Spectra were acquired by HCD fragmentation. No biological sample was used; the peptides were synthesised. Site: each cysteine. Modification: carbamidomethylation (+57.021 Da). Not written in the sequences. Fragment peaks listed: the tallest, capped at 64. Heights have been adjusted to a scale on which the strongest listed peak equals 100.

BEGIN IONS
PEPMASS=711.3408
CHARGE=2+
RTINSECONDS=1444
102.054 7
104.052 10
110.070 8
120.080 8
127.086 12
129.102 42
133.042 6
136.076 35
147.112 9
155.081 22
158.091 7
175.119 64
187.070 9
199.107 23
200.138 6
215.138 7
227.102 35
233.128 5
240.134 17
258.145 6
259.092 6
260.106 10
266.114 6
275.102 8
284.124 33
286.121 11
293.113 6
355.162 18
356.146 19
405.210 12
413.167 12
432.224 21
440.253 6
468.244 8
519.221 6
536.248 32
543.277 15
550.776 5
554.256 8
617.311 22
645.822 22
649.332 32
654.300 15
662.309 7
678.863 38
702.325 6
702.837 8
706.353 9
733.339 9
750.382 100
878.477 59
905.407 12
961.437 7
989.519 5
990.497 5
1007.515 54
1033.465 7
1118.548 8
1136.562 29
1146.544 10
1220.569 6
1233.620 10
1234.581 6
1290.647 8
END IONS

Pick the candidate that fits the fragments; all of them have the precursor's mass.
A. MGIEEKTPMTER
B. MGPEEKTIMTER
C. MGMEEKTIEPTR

B fits best.

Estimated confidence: firm
Assignments: 750.38 y6, 175.12 y1, 878.48 y7, 1007.52 y8, 227.10 internal-PE, 284.12 internal-GPE, 649.33 y5, 536.25 y4, 1136.56 y9, 199.11 internal-PE-CO, 617.31 y10²⁺, 645.82 y11²⁺, 155.08 internal-GP, 356.15 internal-PEE, 240.13 internal-EK-H2O, 413.17 internal-GPEE, 127.09 internal-GP-CO, 405.21 y3, 286.12 b3, 104.05 Imm-M, 1233.62 y10, 1290.65 y11, 1118.55 y9-H2O, 158.09 y1-NH3, 102.05 Imm-E, 215.14 internal-TI, 519.22 y4-NH3, 258.15 internal-EK, 266.11 internal-GPE-H2O, 259.09 internal-EE, 990.50 y8-NH3